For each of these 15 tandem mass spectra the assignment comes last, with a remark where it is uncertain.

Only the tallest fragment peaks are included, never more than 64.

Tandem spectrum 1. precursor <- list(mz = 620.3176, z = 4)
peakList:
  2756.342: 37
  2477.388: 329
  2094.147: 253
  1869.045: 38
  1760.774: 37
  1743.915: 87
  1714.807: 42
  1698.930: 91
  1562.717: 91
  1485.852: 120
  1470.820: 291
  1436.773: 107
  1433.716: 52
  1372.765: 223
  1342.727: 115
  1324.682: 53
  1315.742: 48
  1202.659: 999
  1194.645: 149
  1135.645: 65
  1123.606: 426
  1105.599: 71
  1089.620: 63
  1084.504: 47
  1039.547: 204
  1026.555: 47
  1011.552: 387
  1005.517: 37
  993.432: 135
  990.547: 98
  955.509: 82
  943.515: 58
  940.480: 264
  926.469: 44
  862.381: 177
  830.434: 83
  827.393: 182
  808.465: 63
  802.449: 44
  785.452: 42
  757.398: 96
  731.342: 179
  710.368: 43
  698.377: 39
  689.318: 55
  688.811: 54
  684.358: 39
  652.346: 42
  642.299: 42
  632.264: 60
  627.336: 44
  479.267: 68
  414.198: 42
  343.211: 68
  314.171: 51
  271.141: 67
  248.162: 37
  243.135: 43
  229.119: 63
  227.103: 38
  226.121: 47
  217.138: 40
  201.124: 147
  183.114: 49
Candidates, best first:
  KDC[Carbamidomethyl]EVVMMIGLPGAGK[Carbamidomethyl]TTWVTK (very weak)
Annotated peaks:
226.121	b2-H2O
227.103	b2-NH3
248.162	y2
731.342	b6
862.381	b7
993.432	b8
1105.599	y10
1202.659	y11
1315.742	y12
1372.765	y13
1485.852	y14

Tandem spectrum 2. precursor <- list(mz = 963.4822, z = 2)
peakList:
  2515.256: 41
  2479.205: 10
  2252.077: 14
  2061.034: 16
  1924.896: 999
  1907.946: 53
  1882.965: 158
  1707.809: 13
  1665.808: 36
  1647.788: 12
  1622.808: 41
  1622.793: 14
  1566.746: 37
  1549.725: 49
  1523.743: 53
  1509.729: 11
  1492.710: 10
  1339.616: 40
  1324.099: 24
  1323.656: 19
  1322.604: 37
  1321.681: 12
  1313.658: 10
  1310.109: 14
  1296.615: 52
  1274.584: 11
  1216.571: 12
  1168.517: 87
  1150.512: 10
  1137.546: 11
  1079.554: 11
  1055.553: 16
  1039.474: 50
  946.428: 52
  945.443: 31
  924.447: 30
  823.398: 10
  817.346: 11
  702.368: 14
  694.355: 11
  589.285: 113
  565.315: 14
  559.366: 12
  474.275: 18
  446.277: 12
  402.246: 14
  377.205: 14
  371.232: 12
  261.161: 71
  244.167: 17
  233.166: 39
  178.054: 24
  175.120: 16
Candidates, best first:
  IFVGGIK[Carbamyl]EDTEEYNLR (strong)
Annotated peaks:
175.120	y1
233.166	a2
261.161	b2
402.246	y3
446.277	a5
474.275	b5
565.315	y4
694.355	y5
823.398	y6
924.447	y7
1039.474	y8
1150.512	y9-H2O
1168.517	y9
1339.616	y10
1492.710	y12-NH3
1509.729	y12
1549.725	y13-NH3
1566.746	y13
1665.808	y14

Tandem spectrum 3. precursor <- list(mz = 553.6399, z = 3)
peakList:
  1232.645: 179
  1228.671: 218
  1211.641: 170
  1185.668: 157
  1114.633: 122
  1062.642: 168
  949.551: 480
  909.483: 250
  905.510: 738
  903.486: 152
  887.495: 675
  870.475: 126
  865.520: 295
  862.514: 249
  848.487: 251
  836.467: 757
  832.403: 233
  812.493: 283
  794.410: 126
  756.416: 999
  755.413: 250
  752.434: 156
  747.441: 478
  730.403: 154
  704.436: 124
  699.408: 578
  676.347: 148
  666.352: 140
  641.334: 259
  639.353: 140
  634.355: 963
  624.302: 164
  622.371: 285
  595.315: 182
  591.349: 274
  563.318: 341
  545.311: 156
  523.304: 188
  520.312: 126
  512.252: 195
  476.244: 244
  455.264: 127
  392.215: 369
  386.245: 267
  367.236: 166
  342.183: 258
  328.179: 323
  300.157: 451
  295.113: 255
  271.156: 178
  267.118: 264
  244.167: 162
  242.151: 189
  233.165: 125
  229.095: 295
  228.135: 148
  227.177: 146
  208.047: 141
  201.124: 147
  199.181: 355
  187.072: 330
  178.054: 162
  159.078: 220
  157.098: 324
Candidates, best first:
  ADLINNLGTIAK[Carbamyl]SGTK (strong)
Annotated peaks:
159.078	a2
187.072	b2
300.157	b3
392.215	y4
455.264	int. LINN
545.311	y5-H2O
563.318	y5
624.302	b6-NH3
634.355	y6
641.334	b6
747.441	y7
794.410	b8-NH3
848.487	y8
887.495	y9-H2O
905.510	y9
1114.633	y11-H2O
1228.671	y12-H2O

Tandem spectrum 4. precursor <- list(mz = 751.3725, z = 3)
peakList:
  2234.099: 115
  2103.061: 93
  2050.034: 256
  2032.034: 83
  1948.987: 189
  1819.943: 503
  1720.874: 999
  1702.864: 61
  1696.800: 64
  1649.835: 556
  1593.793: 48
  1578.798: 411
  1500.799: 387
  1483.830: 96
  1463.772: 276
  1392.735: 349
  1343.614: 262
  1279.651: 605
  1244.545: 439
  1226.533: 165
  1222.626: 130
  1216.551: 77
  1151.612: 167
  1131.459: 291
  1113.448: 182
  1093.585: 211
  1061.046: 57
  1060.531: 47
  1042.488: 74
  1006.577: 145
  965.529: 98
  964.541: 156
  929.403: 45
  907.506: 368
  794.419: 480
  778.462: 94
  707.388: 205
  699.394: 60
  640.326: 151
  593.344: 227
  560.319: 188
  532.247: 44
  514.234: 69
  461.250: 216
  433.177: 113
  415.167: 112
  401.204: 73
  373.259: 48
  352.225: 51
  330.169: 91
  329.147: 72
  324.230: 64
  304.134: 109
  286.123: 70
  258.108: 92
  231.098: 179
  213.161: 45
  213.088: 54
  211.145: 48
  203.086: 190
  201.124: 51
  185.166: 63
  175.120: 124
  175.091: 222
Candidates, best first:
  MATEVAADALGEEWK[Carbamidomethyl]GYVVR (moderate)
Annotated peaks:
175.091	a2
175.120	y1
203.086	b2
213.088	int. TE-H2O
231.098	int. TE
258.108	int. AAD
286.123	b3-H2O
304.134	b3
329.147	int. AADA
330.169	int. TEV
373.259	y3
401.204	int. ATEV
415.167	b4-H2O
433.177	b4
514.234	b5-H2O
532.247	b5
593.344	y5
640.326	y10++
778.462	y6
964.541	y7
1061.046	y19++
1093.585	y8
1222.626	y9
1279.651	y10
1392.735	y11
1463.772	y12
1578.798	y13
1649.835	y14
1702.864	y15-H2O
1720.874	y15
1819.943	y16
1948.987	y17
2032.034	y18-H2O
2050.034	y18
2103.061	y19-H2O

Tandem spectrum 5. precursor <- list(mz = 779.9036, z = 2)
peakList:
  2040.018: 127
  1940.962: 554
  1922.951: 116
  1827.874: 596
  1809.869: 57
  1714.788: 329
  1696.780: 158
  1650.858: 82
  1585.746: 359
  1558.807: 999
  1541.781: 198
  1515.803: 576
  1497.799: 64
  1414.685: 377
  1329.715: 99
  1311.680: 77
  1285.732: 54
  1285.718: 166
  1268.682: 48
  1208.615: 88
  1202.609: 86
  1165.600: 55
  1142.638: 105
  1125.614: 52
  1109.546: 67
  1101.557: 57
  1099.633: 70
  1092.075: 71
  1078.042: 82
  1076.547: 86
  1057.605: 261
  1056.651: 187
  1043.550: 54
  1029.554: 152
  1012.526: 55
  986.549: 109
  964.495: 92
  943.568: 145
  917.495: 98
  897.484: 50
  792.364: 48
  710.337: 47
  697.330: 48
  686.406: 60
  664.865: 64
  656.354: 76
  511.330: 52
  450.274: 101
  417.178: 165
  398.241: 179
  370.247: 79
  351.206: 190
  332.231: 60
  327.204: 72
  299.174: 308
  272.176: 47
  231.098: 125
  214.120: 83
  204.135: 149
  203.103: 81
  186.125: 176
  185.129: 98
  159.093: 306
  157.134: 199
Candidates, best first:
  TEWLDGK[Carbamyl]HVVFGK (strong)
Annotated peaks:
159.093	immonium W
186.125	y2-H2O
203.103	a2
204.135	y2
231.098	b2
351.206	y3
417.178	b3
450.274	y4
656.354	y11-NH3++
664.865	y11++
686.406	y6
1012.526	y9-NH3
1029.554	y9
1109.546	b9
1125.614	y10-NH3
1142.638	y10
1208.615	b10
1311.680	y11-NH3
1558.807	parent

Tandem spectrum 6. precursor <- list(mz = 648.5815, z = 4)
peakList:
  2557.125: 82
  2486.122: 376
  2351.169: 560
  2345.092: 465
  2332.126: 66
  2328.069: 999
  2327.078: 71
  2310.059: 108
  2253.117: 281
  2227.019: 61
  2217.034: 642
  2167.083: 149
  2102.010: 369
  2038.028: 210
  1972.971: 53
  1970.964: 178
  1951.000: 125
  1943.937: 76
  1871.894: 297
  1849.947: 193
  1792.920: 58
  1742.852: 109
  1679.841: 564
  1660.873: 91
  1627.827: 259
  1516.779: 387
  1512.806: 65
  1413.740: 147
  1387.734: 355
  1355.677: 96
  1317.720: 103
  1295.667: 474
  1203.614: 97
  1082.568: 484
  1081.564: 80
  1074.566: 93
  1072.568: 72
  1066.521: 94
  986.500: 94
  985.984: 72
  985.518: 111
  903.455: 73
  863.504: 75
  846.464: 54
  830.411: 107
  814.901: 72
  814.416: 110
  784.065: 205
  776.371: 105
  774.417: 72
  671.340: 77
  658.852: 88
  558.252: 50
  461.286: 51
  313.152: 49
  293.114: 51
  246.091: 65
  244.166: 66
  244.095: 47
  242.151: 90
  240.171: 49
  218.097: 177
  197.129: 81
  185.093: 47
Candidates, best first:
  AAVPSGASTGIYEALELRDNDK[Carbamidomethyl]TR (moderate)
Annotated peaks:
242.151	b3
313.152	int. PSGA
461.286	y3
658.852	y10++
784.065	y21+++
1074.566	y8
1203.614	y9
1387.734	y11
1516.779	y12
1679.841	y13
1792.920	y14
1849.947	y15
1951.000	y16
2038.028	y17
2253.117	y20

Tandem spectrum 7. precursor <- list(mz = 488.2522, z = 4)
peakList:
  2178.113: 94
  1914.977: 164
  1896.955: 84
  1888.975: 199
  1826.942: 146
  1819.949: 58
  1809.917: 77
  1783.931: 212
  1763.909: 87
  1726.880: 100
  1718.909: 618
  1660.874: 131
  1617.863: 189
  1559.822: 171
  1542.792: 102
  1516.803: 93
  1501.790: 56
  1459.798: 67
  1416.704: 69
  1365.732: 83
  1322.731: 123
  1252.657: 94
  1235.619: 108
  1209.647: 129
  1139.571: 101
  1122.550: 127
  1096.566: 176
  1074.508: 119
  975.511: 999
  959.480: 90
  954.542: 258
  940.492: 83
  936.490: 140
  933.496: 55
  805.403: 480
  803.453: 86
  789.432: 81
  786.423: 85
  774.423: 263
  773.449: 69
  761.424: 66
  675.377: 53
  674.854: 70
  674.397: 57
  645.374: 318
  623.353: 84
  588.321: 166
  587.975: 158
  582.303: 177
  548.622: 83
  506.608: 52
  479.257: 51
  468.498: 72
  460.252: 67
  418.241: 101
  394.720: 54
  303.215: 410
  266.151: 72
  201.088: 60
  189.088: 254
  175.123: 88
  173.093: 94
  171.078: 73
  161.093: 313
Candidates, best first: unidentified

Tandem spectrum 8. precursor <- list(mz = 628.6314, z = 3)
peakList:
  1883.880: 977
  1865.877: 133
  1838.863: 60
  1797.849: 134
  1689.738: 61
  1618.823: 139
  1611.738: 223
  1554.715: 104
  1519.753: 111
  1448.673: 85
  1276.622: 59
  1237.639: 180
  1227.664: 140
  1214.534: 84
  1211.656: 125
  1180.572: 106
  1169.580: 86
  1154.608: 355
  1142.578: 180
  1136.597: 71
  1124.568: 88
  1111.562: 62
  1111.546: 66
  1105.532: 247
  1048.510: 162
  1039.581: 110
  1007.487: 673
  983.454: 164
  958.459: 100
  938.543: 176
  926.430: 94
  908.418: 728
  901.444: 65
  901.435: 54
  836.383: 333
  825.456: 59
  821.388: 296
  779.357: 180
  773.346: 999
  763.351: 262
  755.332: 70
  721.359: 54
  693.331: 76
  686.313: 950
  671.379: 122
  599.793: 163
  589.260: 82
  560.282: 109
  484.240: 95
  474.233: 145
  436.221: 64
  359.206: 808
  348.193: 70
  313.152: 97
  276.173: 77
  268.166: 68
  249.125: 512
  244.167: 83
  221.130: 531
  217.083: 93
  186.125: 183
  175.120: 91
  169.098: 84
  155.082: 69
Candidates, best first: unknown

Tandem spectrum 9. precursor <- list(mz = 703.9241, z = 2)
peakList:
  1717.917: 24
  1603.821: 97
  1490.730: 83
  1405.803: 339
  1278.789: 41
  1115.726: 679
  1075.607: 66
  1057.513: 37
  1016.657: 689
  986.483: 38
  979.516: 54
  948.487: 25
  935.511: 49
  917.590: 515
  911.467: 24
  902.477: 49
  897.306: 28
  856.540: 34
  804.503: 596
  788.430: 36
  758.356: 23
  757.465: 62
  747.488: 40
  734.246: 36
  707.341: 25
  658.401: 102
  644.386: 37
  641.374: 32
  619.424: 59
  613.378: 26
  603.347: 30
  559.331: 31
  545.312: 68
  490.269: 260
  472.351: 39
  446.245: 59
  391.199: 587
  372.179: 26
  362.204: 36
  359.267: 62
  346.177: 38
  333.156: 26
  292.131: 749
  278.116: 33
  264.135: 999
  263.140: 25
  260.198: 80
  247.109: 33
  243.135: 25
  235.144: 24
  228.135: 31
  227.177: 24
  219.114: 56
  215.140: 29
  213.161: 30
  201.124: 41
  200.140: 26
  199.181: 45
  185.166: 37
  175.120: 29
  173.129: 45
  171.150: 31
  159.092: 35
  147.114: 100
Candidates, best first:
  [Carbamidomethyl]-AYVVLGQFLVLK (strong)
Annotated peaks:
147.114	y1
185.166	int. VL-CO
213.161	int. VL
235.144	int. YV-CO
260.198	y2
263.140	int. YV
264.135	a2
292.131	b2
333.156	int. GQF
359.267	y3
391.199	b3
446.245	int. LGQF
472.351	y4
490.269	b4
603.347	b5
619.424	y5
747.488	y6
788.430	b7
804.503	y7
917.590	y8
935.511	b8
1016.657	y9
1115.726	y10
1278.789	y11

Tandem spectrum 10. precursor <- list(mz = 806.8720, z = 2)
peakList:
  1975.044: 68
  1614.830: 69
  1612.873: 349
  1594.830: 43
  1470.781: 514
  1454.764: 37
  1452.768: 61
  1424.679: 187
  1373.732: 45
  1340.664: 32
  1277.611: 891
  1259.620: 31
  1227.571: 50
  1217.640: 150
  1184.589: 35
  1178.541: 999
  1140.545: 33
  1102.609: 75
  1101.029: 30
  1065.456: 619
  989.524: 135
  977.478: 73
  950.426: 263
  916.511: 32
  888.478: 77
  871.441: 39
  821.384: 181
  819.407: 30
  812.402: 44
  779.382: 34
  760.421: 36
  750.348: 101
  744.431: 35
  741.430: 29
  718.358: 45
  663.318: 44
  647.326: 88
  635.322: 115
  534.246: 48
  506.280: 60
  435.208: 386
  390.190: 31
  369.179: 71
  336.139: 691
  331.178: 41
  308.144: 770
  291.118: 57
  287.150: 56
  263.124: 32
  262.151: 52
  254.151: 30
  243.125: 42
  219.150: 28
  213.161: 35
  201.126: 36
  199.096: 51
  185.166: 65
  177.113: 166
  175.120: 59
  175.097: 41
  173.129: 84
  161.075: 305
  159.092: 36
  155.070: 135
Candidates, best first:
  [Carbamidomethyl]-MFVLDEADEMLSR (moderate)
  M[Carbamidomethyl]FVLDEADEMLSR (very weak)
Annotated peaks under the best match:
161.075	a1
173.129	int. LS-CO
175.120	y1
185.166	int. VL-CO
201.126	int. LS
213.161	int. VL
262.151	y2
308.144	a2
336.139	b2
435.208	b3
506.280	y4
635.322	y5
663.318	b5
750.348	y6
821.384	y7
950.426	y8
1065.456	y9
1178.541	y10
1277.611	y11
1424.679	y12

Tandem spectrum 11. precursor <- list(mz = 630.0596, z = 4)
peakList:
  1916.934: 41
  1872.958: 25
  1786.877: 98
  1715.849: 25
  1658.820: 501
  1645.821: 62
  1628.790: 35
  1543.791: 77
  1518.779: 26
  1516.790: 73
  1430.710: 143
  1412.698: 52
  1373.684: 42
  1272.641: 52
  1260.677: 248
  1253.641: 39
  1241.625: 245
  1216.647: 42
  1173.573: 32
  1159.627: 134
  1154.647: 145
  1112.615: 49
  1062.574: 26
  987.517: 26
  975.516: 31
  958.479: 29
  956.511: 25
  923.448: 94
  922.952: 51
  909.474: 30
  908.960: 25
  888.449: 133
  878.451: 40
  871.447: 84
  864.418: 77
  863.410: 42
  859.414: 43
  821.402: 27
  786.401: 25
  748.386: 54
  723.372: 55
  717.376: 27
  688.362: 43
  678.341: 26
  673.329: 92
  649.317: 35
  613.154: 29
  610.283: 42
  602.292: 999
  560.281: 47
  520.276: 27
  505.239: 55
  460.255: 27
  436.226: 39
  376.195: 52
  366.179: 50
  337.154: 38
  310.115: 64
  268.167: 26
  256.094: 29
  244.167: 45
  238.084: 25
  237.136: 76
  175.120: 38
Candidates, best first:
  VHELKEHN[Deamidated]GQVTGIDWAPESNR (strong)
Annotated peaks:
175.120	y1
237.136	b2
310.115	int. HN[Deamidated]G
366.179	b3
376.195	y3
505.239	y4
602.292	y5
673.329	y6
678.341	b12-H2O++
821.402	b15-NH3++
859.414	y7
922.952	b16++
923.448	b16++ isotope
958.479	b17++
1173.573	b10
1272.641	b11
1373.684	b12
1412.698	b13-H2O
1430.710	b13
1543.791	b14
1658.820	b15

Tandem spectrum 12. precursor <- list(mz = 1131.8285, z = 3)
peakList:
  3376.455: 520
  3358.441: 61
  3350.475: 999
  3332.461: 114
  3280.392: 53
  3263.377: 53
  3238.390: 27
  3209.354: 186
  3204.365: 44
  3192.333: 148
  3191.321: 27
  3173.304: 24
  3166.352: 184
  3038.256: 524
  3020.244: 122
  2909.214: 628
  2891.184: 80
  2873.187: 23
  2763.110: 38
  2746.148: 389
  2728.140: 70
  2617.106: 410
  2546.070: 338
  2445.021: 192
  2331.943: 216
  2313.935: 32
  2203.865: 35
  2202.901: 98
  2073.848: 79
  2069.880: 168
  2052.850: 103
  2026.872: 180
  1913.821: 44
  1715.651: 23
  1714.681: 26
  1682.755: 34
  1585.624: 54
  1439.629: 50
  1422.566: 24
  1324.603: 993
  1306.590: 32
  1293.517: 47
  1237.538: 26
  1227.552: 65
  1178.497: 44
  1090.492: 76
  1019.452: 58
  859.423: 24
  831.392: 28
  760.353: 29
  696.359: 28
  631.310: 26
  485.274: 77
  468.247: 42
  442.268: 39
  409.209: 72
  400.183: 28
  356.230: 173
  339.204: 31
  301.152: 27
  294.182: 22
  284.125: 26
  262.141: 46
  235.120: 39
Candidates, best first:
  LAK[Carbamyl]EYEATLEEC[Carbamidomethyl]C[Carbamidomethyl]AKDDPHAC[Carbamidomethyl]YSTVFDK (moderate)
  [Carbamyl]-LAKEYEATLEEC[Carbamidomethyl]C[Carbamidomethyl]AKDDPHAC[Carbamidomethyl]YSTVFDK (very weak)
Annotated peaks under the best match:
235.120	int. PH
262.141	y2
301.152	int. K[Carbamyl]E
339.204	b3-NH3
356.230	b3
409.209	y3
468.247	b4-NH3
485.274	b4
631.310	b5-NH3
696.359	y6
760.353	b6-NH3
831.392	b7-NH3
859.423	y7
1019.452	y8
1090.492	y9
1227.552	y10
1306.590	y11-H2O
1324.603	y11
1439.629	y12
1682.755	y14
1913.821	y16
2052.850	b17-NH3
2069.880	b17
2073.848	y17
2202.901	y18
2313.935	y19-H2O
2331.943	y19
2445.021	y20
2546.070	y21
2617.106	y22
2728.140	y23-H2O
2746.148	y23
2891.184	y24-H2O
2909.214	y24
3020.244	y25-H2O
3038.256	y25
3192.333	y26-NH3
3209.354	y26
3263.377	y27-NH3
3280.392	y27

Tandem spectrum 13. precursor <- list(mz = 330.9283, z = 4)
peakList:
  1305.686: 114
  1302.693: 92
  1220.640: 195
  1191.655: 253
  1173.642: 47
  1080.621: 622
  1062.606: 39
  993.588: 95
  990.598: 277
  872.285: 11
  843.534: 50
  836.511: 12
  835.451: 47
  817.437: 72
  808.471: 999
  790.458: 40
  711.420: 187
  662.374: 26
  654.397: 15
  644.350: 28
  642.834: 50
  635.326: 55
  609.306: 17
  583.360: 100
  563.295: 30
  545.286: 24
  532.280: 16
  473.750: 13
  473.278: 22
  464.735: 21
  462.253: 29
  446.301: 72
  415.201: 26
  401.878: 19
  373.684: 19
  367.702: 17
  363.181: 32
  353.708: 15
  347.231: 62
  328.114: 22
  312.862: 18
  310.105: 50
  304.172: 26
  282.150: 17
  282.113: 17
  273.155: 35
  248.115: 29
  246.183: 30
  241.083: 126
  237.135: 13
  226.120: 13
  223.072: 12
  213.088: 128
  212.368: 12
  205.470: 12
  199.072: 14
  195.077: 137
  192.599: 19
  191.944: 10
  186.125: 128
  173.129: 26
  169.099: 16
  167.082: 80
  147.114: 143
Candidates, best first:
  EE[Dehydrated]SGKPGAHVTVK (very weak)
  E[Dehydrated]ESGKPGAHVTVK (very weak)
  EES[Dehydrated]GKPGAHVTVK (very weak)
Annotated peaks under the best match:
147.114	y1
186.125	int. GK
199.072	int. E[Dehydrated]S
213.088	a2
223.072	b2-H2O
226.120	int. PGA
237.135	int. HV
241.083	b2
246.183	y2
248.115	b5-H2O++
273.155	int. SGK
310.105	b3-H2O
312.862	y9+++
328.114	b3
347.231	y3
363.181	int. PGAH
446.301	y4
563.295	int. PGAHVT
583.360	y5
654.397	y6
711.420	y7
790.458	y8-H2O
808.471	y8
993.588	y10
1062.606	y11-H2O
1080.621	y11
1173.642	y12-H2O
1191.655	y12

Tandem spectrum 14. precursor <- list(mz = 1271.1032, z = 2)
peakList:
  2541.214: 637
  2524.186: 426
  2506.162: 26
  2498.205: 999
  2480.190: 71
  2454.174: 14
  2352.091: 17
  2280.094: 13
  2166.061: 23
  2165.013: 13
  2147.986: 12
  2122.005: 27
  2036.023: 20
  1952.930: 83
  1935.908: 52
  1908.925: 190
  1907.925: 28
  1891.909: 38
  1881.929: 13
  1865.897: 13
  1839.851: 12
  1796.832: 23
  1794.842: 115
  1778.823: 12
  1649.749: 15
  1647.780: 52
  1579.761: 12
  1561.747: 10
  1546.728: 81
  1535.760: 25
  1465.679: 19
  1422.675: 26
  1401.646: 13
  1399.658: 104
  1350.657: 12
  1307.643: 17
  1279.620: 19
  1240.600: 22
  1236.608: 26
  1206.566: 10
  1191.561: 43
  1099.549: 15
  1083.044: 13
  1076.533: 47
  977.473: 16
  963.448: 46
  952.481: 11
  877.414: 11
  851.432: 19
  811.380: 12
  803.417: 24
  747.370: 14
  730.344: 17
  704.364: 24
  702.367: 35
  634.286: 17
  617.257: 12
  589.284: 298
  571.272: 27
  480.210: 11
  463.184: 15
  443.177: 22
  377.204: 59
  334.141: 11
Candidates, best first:
  AFDEK[Carbamyl]LFTFHADIC[Carbamidomethyl]TLPDTEK (weak)
  [Carbamyl]-AFDEKLFTFHADIC[Carbamidomethyl]TLPDTEK (very weak)
Annotated peaks under the best match:
334.141	b3
377.204	y3
443.177	int. PDTE
463.184	b4
571.272	y5-H2O
589.284	y5
617.257	b5-NH3
634.286	b5
702.367	y6
730.344	b6-NH3
747.370	b6
803.417	y7
877.414	b7-NH3
963.448	y8
977.473	b8-H2O
1076.533	y9
1191.561	y10
1279.620	b10
1350.657	b11
1399.658	y12
1465.679	b12
1546.728	y13
1561.747	b13-NH3
1647.780	y14
1794.842	y15
1839.851	b15
1907.925	y16
1935.908	b16-NH3
1952.930	b16
2147.986	b18-NH3
2165.013	b18
2541.214	parent

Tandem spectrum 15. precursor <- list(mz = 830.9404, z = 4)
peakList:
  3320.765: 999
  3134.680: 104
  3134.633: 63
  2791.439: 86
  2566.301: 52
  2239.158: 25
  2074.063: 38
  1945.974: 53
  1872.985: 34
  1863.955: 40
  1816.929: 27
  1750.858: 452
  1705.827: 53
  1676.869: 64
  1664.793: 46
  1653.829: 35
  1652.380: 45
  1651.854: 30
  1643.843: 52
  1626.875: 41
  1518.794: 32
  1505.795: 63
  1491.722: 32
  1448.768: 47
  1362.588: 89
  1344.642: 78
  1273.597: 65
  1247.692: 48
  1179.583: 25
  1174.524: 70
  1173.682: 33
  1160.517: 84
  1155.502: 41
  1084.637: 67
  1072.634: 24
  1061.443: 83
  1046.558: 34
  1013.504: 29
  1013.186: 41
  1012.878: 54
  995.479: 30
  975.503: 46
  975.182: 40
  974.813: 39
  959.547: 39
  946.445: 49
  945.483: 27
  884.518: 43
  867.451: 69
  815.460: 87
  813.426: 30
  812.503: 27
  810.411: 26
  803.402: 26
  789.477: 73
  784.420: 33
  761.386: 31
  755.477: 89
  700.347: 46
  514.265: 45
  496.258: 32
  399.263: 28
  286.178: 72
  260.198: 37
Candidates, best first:
  SVVLMSHLGRPDGVPM[Carbamidomethyl]PDKYSLEPVAVELK (very weak)
  SVVLMSHLGRPDGVPMPDK[Carbamidomethyl]YSLEPVAVELK (very weak)
  SVVLMSHLGRPDGVPMPD[Carbamidomethyl]KYSLEPVAVELK (very weak)
Annotated peaks under the best match:
260.198	y2
286.178	b3
399.263	b4
755.477	y7
784.420	y28++++
867.451	b16++
884.518	y8
1084.637	y10
1247.692	y11
1448.768	b14
1872.985	y16
1945.974	b18
2074.063	b19
2566.301	b23
2791.439	y25
3134.633	y28
3320.765	parent

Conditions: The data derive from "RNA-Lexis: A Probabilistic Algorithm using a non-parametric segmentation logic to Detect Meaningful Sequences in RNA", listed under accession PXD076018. In terms of species, the sample is from Homo sapiens. Proteolysis was carried out with trypsin. MS used: Orbitrap Exploris 480. Note that fragments of known charge are reported as if singly charged.